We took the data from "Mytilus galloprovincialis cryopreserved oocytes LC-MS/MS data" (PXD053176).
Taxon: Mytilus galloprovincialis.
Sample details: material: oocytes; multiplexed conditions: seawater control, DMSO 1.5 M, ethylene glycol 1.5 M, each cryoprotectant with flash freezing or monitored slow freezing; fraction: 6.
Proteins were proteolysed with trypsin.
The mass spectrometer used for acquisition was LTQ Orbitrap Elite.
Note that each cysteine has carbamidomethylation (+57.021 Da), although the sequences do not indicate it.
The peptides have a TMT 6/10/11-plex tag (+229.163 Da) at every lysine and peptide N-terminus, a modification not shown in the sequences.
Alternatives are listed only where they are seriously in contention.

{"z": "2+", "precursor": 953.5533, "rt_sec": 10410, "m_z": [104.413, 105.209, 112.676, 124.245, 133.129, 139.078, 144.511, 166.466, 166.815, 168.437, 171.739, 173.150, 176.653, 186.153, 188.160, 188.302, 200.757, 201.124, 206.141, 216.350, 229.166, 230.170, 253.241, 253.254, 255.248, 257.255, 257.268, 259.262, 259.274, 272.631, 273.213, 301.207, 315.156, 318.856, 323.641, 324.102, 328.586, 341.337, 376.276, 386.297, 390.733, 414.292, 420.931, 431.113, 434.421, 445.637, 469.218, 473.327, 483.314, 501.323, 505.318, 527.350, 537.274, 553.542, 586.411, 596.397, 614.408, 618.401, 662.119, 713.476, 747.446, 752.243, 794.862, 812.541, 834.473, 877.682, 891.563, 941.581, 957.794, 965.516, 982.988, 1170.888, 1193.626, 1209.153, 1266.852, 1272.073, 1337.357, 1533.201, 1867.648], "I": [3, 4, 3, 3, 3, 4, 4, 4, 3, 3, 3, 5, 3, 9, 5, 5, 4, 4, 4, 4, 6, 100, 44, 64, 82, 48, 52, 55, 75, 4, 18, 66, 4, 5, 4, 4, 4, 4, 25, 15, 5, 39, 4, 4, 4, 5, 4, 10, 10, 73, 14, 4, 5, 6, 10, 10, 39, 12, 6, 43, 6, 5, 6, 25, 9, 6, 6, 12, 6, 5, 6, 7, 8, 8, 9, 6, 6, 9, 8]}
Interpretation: AISIVVEMSELEK
How sure: firm
Matched intensity: 45% | Bond coverage: 12 of 12 | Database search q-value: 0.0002 | Source protein: Vitellogenin (MGAL_10B083961, A0A8B6F3S5) | Residues: 1614-1626 | Organism: Mytilus galloprovincialis | Measured neutral mass: 1905.092 Da | Order not fixed by the main ion series: none
Labelled peaks:
| m/z | ion |
|---|---|
| 230.170 | cleaved tag |
| 273.213 | a1+ |
| 301.207 | b1+ |
| 376.276 | y1+ |
| 386.297 | a2+ |
| 414.292 | b2+ |
| 473.327 | a3+ |
| 483.314 | b3-H2O+ |
| 501.323 | b3+ |
| 505.318 | y2+ |
| 586.411 | a4+ |
| 596.397 | b4-H2O+ |
| 614.408 | b4+ |
| 618.401 | y3+ |
| 713.476 | b5+ |
| 747.446 | y4+ |
| 812.541 | b6+ |
| 834.473 | y5+ |
| 941.581 | b7+ |
| 965.516 | y6+ |
| 1193.626 | y8+ |